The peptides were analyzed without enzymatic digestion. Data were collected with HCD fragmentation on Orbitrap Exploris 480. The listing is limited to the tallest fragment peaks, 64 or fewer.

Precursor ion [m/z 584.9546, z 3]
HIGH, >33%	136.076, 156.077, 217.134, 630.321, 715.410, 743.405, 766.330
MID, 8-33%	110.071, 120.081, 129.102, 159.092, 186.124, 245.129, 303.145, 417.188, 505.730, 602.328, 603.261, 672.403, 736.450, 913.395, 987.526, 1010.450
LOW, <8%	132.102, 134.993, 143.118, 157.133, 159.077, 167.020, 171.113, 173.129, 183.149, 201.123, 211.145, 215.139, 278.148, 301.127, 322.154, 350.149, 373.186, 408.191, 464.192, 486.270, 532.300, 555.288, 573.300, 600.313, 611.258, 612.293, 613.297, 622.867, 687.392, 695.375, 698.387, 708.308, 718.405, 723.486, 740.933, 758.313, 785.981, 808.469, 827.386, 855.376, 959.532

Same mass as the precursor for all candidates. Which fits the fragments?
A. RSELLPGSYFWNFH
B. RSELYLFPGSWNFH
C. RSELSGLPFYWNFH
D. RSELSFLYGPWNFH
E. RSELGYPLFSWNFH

Which one? C, RSELSGLPFYWNFH.

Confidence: 99%
Labelled peaks: 110.071 (H immonium); 120.081 (F immonium); 136.076 (Y immonium); 143.118 (internal GL-CO); 156.077 (y1); 159.092 (W immonium); 171.113 (internal GL); 173.129 (internal LS-CO); 183.149 (internal LP-CO); 201.123 (internal LS); 211.145 (internal LP); 217.134 (internal PF-CO); 245.129 (internal PF); 278.148 (b5-H2O^2); 301.127 (internal WN); 303.145 (y2); 322.154 (internal YW-CO); 350.149 (internal YW); 373.186 (b3); 408.191 (internal PFY); 417.188 (y3); 464.192 (internal YWN); 486.270 (b4); 505.730 (y7^2); 555.288 (b5-H2O); 573.300 (b5); 602.328 (a6); 611.258 (internal FYWN); 613.297 (b6-NH3); 630.321 (b6); 715.410 (a7); 743.405 (b7); 766.330 (y5); 913.395 (y6); 959.532 (a9); 987.526 (b9); 1010.450 (y7)